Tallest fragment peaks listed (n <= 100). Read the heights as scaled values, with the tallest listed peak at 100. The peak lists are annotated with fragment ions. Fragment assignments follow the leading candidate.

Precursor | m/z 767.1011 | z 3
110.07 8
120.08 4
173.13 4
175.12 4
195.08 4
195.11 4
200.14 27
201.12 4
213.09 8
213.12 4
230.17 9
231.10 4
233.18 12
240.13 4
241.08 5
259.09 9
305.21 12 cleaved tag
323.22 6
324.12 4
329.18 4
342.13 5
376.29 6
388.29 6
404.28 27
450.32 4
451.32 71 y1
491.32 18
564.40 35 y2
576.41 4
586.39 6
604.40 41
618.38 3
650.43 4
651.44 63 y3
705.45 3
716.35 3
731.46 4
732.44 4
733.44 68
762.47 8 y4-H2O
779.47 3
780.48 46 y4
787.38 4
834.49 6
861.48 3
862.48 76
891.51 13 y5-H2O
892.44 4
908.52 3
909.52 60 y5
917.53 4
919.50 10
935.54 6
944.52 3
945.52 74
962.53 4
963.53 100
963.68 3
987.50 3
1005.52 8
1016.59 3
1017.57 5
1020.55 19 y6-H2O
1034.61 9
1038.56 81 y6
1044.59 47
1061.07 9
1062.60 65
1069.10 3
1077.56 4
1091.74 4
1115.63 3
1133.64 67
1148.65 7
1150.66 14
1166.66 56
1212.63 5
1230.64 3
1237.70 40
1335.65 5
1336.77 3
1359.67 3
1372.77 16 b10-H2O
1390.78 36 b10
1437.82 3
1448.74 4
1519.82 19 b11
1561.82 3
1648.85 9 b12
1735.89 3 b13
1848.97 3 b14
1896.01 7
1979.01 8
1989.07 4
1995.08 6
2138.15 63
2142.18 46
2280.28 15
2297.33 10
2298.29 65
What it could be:
  VSIEETVAK[TMTpro]EEESLK[TMTpro], 90%
Chemical formula: C88[13C]14H173N19[15N]4O35
Calculated monoisotopic mass: 2298.2816 Da
Error: -0.0 ppm
Share of listed intensity explained: 29%
Bond coverage: 6 of 14
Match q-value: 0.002
Protein match: Microtubule-associated protein 2 (Map2, P15146)
Position in protein: 448-462
Organism: Rattus norvegicus
Stretches of unproven order: V1-K9

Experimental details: organism=Rattus norvegicus. Conditions of this sample: material: hippocampus; time: young adult (8 weeks old at start); tmt mix: ethanol gavage and water gavage rats; fraction: 16. The protease used was trypsin. MS used: Q Exactive HF.